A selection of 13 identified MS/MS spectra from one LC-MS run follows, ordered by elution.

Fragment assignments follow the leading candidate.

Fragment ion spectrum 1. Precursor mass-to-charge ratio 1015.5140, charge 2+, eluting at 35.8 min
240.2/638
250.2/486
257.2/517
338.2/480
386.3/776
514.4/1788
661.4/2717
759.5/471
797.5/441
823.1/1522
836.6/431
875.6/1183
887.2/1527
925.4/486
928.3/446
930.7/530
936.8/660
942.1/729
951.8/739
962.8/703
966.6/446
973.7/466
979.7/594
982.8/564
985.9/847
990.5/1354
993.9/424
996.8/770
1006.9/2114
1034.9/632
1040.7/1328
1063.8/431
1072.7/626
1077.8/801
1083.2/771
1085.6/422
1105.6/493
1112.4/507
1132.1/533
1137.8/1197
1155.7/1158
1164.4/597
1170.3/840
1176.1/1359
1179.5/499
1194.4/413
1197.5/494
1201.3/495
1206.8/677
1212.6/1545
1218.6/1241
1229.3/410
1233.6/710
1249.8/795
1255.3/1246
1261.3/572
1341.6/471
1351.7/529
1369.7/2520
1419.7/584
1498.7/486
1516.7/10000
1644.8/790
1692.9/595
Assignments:
y2	338.2
y5	661.4
y7	875.6
y8	990.5
y9	1105.6
y10	1233.6
y12	1419.7
y13	1516.7
y14	1644.8
y14++	823.1
y15++	887.2
y16++	951.8
b3	386.3
b4	514.4
b7	797.5
b9	1040.7
b10	1155.7
b12	1369.7
b15	1692.9
y13-H2O	1498.7
b2-H2O	240.2
b12-H2O	1351.7
parent-H2O++	1006.9
Putative IDs:
  KEKKPGEQDDTIPPEYR: 0.99
PTMs: none
Formula: C88H140N24O31
Monoisotopic mass: 2029.0116 Da
Error: +0.9 ppm
Species: Pogona vitticeps
Observed mass: 2029.013 Da

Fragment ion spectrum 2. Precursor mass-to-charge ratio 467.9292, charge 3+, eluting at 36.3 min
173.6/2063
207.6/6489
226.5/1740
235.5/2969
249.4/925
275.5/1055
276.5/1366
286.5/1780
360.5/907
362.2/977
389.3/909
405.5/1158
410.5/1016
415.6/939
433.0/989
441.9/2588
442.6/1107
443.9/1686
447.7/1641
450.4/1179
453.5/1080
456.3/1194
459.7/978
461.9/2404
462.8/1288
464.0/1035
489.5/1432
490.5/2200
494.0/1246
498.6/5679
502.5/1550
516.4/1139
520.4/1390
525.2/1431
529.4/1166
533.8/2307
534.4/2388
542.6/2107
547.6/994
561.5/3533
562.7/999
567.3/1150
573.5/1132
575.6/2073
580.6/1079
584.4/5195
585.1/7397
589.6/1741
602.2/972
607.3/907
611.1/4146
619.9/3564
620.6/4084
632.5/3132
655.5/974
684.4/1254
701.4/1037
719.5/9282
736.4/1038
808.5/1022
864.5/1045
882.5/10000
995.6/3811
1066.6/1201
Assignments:
y2	275.5
y4	490.5
y5	561.5
y6	632.5
y7	719.5
y7++	360.5
y8	882.5
y8++	441.9
y9	995.6
y9++	498.6
y10	1066.6
y10++	533.8
y11++	584.4
y12++	619.9
b5	520.4
y12-H2O++	611.1
b4-H2O	389.3
y5 isotope	562.7
Putative IDs:
  YATALYSAASKKK: 0.99
PTMs: none
Formula: C64H104N16O19
Monoisotopic mass: 1400.7664 Da
Error: -0.4 ppm
Species: Pogona vitticeps
Observed mass: 1400.766 Da

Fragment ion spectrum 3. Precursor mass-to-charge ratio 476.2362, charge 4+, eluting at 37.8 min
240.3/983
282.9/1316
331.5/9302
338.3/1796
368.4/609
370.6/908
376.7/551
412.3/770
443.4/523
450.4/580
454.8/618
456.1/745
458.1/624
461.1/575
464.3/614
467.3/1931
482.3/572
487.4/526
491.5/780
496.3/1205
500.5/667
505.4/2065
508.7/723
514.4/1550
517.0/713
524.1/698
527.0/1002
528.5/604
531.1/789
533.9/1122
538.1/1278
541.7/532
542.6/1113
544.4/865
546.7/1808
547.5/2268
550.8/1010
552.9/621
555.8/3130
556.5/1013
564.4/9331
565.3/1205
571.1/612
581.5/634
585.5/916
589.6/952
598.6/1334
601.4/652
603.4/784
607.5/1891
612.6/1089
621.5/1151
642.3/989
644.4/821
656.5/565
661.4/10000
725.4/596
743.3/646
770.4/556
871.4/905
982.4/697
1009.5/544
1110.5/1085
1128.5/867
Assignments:
y2	338.3
y3	467.3
y4	564.4
y4++	282.9
y5	661.4
y5++	331.5
b9++	514.4
b10	1128.5
b11++	621.5
y3-NH3	450.4
y5-NH3	644.4
y9-H2O++	544.4
b2-H2O	240.3
b3-H2O	368.4
b9-H2O	1009.5
b9-H2O++	505.4
b10-H2O	1110.5
b10-H2O++	555.8
b11-H2O++	612.6
y4 isotope	565.3
Putative IDs:
  EKKPGEQDDTIPPEYR: 0.90
PTMs: none
Formula: C82H128N22O30
Monoisotopic mass: 1900.9167 Da
Error: -0.5 ppm
Species: Pogona vitticeps
Observed mass: 1900.916 Da

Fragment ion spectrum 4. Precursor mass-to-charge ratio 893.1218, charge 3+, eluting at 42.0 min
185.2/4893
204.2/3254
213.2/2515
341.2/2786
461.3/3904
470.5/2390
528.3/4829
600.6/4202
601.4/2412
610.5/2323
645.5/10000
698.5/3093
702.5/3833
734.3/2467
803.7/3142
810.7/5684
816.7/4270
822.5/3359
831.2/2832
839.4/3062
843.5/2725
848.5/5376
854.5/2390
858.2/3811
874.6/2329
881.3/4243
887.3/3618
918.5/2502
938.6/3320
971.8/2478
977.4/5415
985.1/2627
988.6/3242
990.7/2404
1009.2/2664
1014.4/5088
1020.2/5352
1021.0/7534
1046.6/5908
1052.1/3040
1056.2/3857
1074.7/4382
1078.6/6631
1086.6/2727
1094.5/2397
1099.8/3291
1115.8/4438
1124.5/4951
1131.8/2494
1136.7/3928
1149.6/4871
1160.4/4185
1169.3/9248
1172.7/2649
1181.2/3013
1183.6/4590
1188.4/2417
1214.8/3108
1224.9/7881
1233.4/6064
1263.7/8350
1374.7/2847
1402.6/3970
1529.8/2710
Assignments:
y2	204.2
y5	461.3
y8	848.5
y9	977.4
y10	1078.6
y11	1149.6
y12	1263.7
y15++	803.7
y22++	1169.3
y23++	1233.4
y23+++	822.5
b2	213.2
b3	341.2
b8	843.5
b22++	1188.4
a2	185.2
parent-H2O+++	887.3
Putative IDs:
  VIQSTDAKTKENVNATENC[Carbamidomethyl]ISAVGK: 0.99
PTMs: carbamidomethylation on C19
Formula: C110H189N33O42S
Monoisotopic mass: 2676.3389 Da
Error: +1.8 ppm
Species: Pogona vitticeps
Observed mass: 2676.344 Da

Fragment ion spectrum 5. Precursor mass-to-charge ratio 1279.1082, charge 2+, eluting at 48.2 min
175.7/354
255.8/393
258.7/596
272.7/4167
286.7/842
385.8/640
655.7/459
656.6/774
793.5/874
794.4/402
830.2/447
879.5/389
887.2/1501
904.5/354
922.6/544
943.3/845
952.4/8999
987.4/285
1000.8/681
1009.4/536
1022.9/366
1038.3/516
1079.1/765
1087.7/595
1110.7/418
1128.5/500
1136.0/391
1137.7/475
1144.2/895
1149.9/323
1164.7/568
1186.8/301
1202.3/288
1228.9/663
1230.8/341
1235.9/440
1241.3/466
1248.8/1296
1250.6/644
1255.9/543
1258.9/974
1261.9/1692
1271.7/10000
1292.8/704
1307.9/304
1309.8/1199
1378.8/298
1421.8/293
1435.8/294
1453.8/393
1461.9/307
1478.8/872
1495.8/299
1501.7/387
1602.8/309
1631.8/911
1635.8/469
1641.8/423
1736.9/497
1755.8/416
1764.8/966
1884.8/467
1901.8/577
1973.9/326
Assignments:
y7	793.5
y8	922.6
y12	1309.8
y12++	655.7
y14	1495.8
y15++	830.2
y16++	887.2
b11	1248.8
b15	1635.8
b16	1764.8
y8-H2O	904.5
y12-NH3	1292.8
y13-NH3	1421.8
y14-NH3	1478.8
y15-NH3	1641.8
y16-NH3	1755.8
b11-H2O	1230.8
b14-H2O	1461.9
a16	1736.9
y7 isotope	794.4
Putative IDs:
  WVVVGDENYGEGSSREHAALEPR: 0.99
PTMs: none
Formula: C110H165N33O38
Monoisotopic mass: 2556.1993 Da
Error: +1.0 ppm
Species: Pogona vitticeps
Observed mass: 2556.202 Da

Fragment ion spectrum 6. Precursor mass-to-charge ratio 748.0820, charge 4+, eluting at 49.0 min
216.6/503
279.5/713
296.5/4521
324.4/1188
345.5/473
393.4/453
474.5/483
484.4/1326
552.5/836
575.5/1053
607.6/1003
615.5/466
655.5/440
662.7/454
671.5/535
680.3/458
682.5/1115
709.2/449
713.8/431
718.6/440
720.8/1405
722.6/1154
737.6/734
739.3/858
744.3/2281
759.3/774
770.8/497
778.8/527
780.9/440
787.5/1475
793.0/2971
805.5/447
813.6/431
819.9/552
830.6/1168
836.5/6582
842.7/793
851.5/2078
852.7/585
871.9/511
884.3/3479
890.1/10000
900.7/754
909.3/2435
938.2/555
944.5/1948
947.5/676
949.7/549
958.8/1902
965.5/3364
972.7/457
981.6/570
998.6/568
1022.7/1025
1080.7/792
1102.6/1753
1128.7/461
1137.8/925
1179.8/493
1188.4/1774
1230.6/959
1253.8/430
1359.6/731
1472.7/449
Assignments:
y3	345.5
y4	474.5
y5	575.5
y6	722.6
y7	836.5
y8	965.5
y9	1102.6
y10	1230.6
y11	1359.6
y12	1472.7
y13++	787.5
y14++	851.5
y15++	909.3
y16++	958.8
y17++	1022.7
y17+++	682.5
y18+++	720.8
y19++	1137.8
y20++	1188.4
y21++	1253.8
b2	324.4
b3	484.4
b4	615.5
b11++	709.2
b15++	944.5
y14-H2O++	842.7
y16-H2O++	949.7
y19-H2O++	1128.7
a2	296.5
Putative IDs:
  C[Carbamidomethyl]YC[Carbamidomethyl]MTDDKVDKTLEQHENFTEVAR: 0.99
PTMs: carbamidomethylation on C1 and carbamidomethylation on C3
Formula: C124H193N35O45S3
Monoisotopic mass: 2988.3052 Da
Error: -2.1 ppm
Species: Pogona vitticeps
Observed mass: 2988.299 Da

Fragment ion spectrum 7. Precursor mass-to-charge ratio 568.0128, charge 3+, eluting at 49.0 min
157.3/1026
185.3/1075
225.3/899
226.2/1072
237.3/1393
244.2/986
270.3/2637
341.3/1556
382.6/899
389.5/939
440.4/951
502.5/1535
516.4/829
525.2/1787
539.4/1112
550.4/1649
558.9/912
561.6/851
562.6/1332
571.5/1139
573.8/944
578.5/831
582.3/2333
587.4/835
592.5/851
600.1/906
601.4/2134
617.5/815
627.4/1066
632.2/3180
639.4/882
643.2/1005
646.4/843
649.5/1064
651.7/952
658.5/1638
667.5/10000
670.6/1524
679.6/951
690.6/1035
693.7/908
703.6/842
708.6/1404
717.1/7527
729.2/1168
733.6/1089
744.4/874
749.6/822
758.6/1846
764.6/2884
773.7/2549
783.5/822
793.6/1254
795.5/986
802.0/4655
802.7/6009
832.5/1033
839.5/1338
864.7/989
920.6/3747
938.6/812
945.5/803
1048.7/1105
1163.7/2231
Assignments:
y4	502.5
y5	601.4
y8	920.6
y9	1048.7
y10	1163.7
y10++	582.3
y11++	632.2
y12++	667.5
y13++	717.1
y14++	773.7
y15++	802.0
b2	157.3
b3	270.3
b5	440.4
b6	539.4
b9	839.5
b10	938.6
a4	341.3
Putative IDs:
  VGLVAVDKGVYVLNKK: 0.99
PTMs: none
Formula: C79H136N20O21
Monoisotopic mass: 1701.0189 Da
Error: -1.4 ppm
Observed mass: 1701.017 Da

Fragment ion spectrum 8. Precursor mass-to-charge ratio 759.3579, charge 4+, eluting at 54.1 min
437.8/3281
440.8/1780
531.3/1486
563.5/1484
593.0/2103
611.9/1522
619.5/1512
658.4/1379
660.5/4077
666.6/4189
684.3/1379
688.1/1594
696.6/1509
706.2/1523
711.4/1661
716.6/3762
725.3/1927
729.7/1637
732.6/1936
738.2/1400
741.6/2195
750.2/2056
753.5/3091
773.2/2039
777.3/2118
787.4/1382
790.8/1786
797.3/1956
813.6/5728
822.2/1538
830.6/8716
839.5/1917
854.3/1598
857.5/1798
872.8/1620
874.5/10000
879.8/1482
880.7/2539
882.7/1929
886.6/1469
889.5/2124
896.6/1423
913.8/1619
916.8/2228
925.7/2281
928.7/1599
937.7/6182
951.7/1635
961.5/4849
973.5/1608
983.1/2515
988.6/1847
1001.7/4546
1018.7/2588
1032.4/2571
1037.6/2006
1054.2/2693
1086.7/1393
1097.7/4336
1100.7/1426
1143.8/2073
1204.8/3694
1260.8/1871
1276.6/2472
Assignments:
y6	777.3
y7	874.5
y7++	437.8
y8	961.5
y9	1032.4
y11	1276.6
b11++	593.0
b12++	666.6
b14++	773.2
b15++	830.6
b17++	937.7
b18++	1001.7
b19++	1037.6
b21+++	753.5
b17-H2O++	928.7
Putative IDs:
  TKVNNRAAEEAFVNDVDEASPGTEWER: 0.90
PTMs: none
Formula: C128H196N38O48
Monoisotopic mass: 3033.4064 Da
Error: -1.3 ppm
Species: Pogona vitticeps
Observed mass: 3033.402 Da

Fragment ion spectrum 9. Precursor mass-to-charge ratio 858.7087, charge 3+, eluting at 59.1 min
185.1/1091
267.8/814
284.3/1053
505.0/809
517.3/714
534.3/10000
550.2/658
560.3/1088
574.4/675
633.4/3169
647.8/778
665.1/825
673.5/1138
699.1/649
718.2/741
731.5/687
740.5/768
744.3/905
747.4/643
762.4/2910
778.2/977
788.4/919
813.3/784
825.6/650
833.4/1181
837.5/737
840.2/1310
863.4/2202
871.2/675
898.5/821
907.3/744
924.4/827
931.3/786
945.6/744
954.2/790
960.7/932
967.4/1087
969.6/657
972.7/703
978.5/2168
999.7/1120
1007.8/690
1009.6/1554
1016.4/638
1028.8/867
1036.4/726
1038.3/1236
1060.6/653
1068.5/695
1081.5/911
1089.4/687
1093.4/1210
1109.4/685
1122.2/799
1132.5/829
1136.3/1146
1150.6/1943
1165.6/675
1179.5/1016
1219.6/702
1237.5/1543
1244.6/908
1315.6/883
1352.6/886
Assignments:
y4	534.3
y4++	267.8
y5	633.4
y6	762.4
y7	863.4
y8	978.5
y9	1093.4
y10	1150.6
y11	1237.5
y12	1352.6
y17++	1007.8
b2	185.1
b3	284.3
b5	560.3
b6	673.5
b7	833.4
y4-NH3	517.3
y10-H2O	1132.5
y11-H2O	1219.6
b9-H2O	1089.4
b19-H2O++	1060.6
Putative IDs:
  ALVFELC[Carbamidomethyl]C[Carbamidomethyl]NDDSGDDTEVPYVR: 0.99
PTMs: carbamidomethylation on C7 and carbamidomethylation on C8
Formula: C108H164N28O41S2
Monoisotopic mass: 2573.1050 Da
Error: -0.3 ppm
Species: Pogona vitticeps
Observed mass: 2573.104 Da

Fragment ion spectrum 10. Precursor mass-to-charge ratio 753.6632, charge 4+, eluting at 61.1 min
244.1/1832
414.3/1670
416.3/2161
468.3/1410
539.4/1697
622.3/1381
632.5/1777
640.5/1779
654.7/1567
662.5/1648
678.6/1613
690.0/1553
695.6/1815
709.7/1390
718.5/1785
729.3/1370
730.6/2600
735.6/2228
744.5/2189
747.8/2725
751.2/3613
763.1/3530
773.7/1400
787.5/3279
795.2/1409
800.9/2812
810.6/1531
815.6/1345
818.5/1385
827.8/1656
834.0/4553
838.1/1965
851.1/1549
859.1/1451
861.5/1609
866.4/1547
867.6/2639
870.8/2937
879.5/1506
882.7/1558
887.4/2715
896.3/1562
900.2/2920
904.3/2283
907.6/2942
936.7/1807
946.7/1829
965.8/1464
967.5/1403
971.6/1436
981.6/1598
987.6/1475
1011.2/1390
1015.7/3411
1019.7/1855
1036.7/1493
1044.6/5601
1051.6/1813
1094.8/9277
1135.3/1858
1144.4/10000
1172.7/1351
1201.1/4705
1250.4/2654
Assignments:
y4	416.3
y6	640.5
y7	787.5
y9	987.6
y10	1044.6
y11	1172.7
y19++	1015.7
y21++	1094.8
y22++	1144.4
y22+++	763.1
y23++	1201.1
y24++	1250.4
y24+++	834.0
b4	414.3
b14++	718.5
b25+++	866.4
y6-H2O	622.3
b14-H2O++	709.7
Putative IDs:
  GLNEVVIVSAVRTPIGSFQGSLFSHPATK: 0.99
PTMs: none
Formula: C136H219N37O40
Monoisotopic mass: 3010.6240 Da
Error: -0.1 ppm
Species: Pogona vitticeps
Observed mass: 3010.624 Da

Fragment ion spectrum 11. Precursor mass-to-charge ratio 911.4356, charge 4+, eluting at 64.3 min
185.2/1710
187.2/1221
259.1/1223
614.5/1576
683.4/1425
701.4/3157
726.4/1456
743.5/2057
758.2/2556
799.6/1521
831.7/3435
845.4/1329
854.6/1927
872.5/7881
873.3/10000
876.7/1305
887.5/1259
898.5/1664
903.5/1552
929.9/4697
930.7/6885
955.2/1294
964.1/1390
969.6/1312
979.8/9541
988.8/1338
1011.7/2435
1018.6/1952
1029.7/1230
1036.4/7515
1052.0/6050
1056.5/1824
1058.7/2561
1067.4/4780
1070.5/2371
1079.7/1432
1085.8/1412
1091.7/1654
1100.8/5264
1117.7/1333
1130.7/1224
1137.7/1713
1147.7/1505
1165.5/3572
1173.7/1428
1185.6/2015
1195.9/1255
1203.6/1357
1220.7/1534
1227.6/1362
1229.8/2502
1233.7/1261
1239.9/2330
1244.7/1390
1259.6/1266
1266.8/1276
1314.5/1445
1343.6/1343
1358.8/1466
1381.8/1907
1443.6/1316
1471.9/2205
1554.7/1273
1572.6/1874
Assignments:
y9	1220.7
y14++	872.5
y15++	929.9
y16++	979.8
y17++	1036.4
y18++	1100.8
y19++	1165.5
y20++	1229.8
y22++	1358.8
y24++	1471.9
b2	185.2
b8	701.4
b11	1056.5
b12	1185.6
b13	1314.5
b14	1443.6
b15	1572.6
b8-H2O	683.4
y2-NH3 or y4++	259.1
b29+++ or y28-H2O+++	1085.8
y28+++ or y18-H2O++	1091.7
b15-H2O or b28-H2O++	1554.7
Putative IDs:
  ALEGGSGEPEEEEEELVDPLTVIREEC[Carbamidomethyl]EKLEK: 0.90
PTMs: carbamidomethylation on C27
Formula: C153H248N38O62S
Monoisotopic mass: 3641.7142 Da
Error: -0.2 ppm
Species: Pogona vitticeps
Observed mass: 3641.713 Da

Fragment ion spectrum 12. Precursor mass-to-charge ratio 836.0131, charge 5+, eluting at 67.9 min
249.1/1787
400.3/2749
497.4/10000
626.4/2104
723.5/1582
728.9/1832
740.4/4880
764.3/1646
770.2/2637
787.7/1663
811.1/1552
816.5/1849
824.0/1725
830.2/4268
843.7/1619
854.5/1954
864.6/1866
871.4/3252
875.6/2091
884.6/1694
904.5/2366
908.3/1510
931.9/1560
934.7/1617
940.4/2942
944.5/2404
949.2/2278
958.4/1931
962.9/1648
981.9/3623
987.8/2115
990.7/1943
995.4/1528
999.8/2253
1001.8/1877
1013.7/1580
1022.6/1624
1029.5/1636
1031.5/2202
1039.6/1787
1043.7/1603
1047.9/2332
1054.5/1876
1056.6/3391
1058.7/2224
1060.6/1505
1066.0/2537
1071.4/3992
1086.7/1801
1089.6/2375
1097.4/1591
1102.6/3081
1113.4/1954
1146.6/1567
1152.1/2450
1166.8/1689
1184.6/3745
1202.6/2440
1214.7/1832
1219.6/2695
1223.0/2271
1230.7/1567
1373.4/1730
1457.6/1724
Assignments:
y4	400.3
y5	497.4
y6	626.4
y7	740.4
y8	871.4
y10	1056.6
y11	1219.6
b9	1089.6
b10	1202.6
b25++	1373.4
b30+++	1102.6
b31+++	1146.6
y8-NH3	854.5
y10-NH3	1039.6
y20-H2O++	1058.7
b8-H2O	940.4
b9-H2O	1071.4
b13-H2O	1457.6
b8 or b17++	958.4
b10-H2O or b32+++	1184.6
Putative IDs:
  EGNDLYHEMIESGVINLKDTTSKVALVYGQMNEPPGAR: 0.90
PTMs: none
Formula: C180H287N49O61S2
Monoisotopic mass: 4175.0303 Da
Error: -0.3 ppm
Species: Pogona vitticeps
Observed mass: 4175.029 Da

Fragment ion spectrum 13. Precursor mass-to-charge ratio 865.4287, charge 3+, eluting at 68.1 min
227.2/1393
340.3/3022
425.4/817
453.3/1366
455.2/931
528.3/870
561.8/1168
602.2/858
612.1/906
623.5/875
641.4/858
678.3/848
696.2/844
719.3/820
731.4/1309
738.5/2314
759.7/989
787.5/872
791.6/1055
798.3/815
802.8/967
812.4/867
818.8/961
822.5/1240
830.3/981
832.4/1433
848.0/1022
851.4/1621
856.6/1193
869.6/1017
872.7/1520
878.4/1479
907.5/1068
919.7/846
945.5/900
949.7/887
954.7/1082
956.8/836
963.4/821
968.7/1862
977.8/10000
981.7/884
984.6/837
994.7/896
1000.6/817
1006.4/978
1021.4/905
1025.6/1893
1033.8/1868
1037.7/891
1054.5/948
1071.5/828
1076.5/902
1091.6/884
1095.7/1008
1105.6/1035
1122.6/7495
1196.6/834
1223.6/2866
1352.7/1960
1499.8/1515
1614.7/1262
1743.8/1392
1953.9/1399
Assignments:
y5	678.3
y7	878.4
y9	1122.6
y9++	561.8
y10	1223.6
y11	1352.7
y12	1499.8
y13	1614.7
y14	1743.8
y14++	872.7
y16	1953.9
y16++	977.8
y20+++	802.8
b5	528.3
b6	641.4
b7	738.5
b8	851.4
y9-NH3	1105.6
y8 or y17-NH3++	1025.6
Putative IDs:
  TSPELIPIEDFETPFSLMDEKR: 0.99
PTMs: none
Formula: C116H180N26O39S
Monoisotopic mass: 2593.2622 Da
Error: +0.8 ppm
Species: Pogona vitticeps
Observed mass: 2593.264 Da

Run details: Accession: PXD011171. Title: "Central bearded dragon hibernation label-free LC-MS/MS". Sample organism: Pogona vitticeps. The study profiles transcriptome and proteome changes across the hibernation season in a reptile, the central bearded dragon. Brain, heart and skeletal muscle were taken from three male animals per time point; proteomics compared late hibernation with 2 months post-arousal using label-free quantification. The proteins were cleaved with trypsin. Analysis was carried out on Orbitrap Fusion Lumos. Low-resolution MS/MS; allow 0.5 m/z on fragment masses.